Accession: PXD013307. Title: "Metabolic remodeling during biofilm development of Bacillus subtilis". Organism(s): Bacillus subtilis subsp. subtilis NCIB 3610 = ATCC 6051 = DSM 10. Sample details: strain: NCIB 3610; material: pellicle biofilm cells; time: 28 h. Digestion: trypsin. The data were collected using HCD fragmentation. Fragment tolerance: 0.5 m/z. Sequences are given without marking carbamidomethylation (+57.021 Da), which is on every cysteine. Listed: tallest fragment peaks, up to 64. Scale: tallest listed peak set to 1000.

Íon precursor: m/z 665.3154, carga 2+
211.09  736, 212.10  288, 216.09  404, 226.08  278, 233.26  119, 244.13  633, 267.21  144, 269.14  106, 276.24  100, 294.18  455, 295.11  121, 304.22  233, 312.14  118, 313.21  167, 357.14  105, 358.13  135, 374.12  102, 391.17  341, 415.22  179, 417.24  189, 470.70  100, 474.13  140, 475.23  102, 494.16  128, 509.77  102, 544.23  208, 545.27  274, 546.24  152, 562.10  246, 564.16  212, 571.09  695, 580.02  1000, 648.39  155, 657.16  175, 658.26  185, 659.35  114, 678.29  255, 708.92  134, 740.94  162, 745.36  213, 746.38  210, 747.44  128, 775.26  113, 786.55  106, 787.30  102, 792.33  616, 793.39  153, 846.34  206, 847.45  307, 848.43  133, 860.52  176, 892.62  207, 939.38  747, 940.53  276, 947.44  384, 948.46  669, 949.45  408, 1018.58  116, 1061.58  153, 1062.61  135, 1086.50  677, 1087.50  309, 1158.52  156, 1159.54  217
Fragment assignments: y2 at 304.22 | y3 at 417.24 | y4 at 564.16 | y5 at 678.29 | y6 at 792.33 | y7 at 939.38 | y8 at 1086.50 | b2 at 244.13 | b3 at 391.17 | b2-H2O at 226.08 | b3-NH3 at 374.12 | a2 at 216.09 | y6 13C at 793.39 | y7 13C at 940.53 | y8 13C at 1087.50
Peptide: NEFFNNFIER
Confidence: very high
Not ruled out: none found
Modifications: none; Formula: C61H84N16O18; Precursor error: +1.0 ppm; Intensity explained: 33%; Bond coverage: 7 of 9; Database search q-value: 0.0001; Source protein: Purine catabolism regulatory protein (pucR, O32138); Residues: 272-281; Order not shown by the fragments: N1-E2, E9-R10